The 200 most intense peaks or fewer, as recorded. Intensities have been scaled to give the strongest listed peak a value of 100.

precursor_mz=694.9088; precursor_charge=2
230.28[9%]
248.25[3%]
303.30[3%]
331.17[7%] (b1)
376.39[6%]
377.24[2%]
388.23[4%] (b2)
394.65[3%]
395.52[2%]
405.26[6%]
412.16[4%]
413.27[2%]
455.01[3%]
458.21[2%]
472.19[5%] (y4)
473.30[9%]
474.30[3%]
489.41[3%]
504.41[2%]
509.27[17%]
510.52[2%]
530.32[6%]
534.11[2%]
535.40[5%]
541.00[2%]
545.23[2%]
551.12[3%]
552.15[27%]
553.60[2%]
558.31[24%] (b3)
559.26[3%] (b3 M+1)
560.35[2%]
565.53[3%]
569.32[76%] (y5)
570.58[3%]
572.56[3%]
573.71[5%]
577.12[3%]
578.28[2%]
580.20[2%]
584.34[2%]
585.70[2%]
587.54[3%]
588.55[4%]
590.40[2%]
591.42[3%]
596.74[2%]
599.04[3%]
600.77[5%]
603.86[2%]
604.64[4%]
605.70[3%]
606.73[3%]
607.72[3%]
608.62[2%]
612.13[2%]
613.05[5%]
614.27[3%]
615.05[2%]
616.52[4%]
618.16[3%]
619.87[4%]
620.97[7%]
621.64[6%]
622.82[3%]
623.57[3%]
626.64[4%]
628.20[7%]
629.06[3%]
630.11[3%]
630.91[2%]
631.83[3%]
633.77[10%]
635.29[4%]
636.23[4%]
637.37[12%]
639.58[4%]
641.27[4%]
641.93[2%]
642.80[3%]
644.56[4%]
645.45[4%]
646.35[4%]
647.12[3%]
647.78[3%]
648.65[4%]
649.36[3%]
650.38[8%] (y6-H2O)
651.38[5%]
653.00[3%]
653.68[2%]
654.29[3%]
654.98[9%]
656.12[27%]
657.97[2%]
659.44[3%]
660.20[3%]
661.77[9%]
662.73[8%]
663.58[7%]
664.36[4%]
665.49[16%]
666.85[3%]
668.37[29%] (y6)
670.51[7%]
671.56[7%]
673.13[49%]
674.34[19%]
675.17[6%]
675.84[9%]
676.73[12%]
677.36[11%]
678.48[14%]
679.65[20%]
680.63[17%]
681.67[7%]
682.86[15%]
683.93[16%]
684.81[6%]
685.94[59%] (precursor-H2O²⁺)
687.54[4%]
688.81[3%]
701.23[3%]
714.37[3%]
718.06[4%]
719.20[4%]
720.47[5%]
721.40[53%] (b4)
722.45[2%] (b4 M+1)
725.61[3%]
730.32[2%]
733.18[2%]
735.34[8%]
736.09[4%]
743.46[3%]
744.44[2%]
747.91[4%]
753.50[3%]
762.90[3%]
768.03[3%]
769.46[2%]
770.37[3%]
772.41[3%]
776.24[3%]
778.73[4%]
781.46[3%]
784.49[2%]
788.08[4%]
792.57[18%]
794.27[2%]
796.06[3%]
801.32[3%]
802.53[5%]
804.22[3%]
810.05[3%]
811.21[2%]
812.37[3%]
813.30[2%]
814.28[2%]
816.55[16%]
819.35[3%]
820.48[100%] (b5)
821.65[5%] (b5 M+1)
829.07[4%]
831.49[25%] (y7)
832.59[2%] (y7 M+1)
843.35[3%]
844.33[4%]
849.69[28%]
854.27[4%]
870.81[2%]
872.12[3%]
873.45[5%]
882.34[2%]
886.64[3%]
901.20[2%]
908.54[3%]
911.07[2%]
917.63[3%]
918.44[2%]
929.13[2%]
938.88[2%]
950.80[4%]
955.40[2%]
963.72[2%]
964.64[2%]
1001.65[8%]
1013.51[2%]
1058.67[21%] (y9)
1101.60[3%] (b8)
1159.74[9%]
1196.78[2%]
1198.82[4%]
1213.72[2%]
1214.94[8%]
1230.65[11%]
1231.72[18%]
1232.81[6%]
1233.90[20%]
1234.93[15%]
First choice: (+229.16)-TGK(+42.01)YVPPSLR
Certainty: confident
Lower-ranked matches: -
Formula: C61[13C]4H106N15[15N]O17 | Mass error: +0.3 ppm | Cleavages seen: 7 of 9 | Organism: Homo sapiens | Order not shown by the fragments: P7-S8, L9-R10

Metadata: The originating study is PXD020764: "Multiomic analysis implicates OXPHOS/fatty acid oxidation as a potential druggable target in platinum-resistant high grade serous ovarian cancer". In terms of species, the sample is from Homo sapiens. Paired high grade serous ovarian cancer cell lines taken from three patients before and after acquiring platinum resistance were treated with carboplatin (8 and 24 hours) or vehicle, in biological triplicate, and profiled by multiomics to find pathways linked to resistance. These runs are the acetylome of the cell lines, multiplexed as six TMT-10plex groups, each with a pooled bridge channel. Experimental condition: material: cells; health: high grade serous ovarian cancer; extract: acetyl-lysine peptide enrichment (acetylome); multiplexed conditions: cell line pairs (platinum-sensitive and resistant), carboplatin 8 h, 24 h or vehicle, plus bridge channel. The peptides come from proteins digested with trypsin. Instrument used: Orbitrap Fusion. Fragmentation used: CID. The fragment scans are low resolution (about ±0.5 m/z).